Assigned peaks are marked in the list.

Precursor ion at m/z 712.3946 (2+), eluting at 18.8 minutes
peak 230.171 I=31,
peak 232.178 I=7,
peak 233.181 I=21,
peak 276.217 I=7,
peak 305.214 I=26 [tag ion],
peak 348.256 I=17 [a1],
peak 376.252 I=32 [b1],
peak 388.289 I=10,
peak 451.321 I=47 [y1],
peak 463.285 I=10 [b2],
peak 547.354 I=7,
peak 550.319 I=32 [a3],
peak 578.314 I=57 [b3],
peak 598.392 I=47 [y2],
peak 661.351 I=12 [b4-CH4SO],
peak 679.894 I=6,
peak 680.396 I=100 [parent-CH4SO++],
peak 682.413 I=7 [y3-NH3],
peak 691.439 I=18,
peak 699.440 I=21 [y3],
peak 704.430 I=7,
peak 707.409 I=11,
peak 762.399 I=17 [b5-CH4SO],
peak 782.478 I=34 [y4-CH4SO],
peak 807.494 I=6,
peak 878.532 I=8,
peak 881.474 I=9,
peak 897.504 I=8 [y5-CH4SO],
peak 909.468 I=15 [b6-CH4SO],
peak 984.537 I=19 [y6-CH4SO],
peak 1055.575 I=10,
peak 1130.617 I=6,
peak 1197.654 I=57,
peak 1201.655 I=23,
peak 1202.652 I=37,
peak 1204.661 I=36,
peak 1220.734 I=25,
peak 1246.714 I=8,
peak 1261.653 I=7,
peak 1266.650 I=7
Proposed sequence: [+304.2071]-ASDM[+15.9949]TFK[+304.2071] [0.99]
Modified residues: a TMTpro tag on the N-terminus, oxidation on M4 and a TMTpro tag on K7 | Elemental formula: C50[13C]14H104N10[15N]4O19S | Theoretical neutral mass: 1422.7674 Da | Intensity explained: 58% | Cleavages seen: 6 of 6 | Protein: Myosin-6 (Myh6, Q02566) | Residues: 544-550 | Neutral mass: 1422.775 Da

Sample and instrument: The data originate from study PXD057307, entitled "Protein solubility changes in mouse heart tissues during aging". Species: Mus musculus. Digestion enzyme: trypsin. Instrument and fragmentation method: Q Exactive HF, HCD.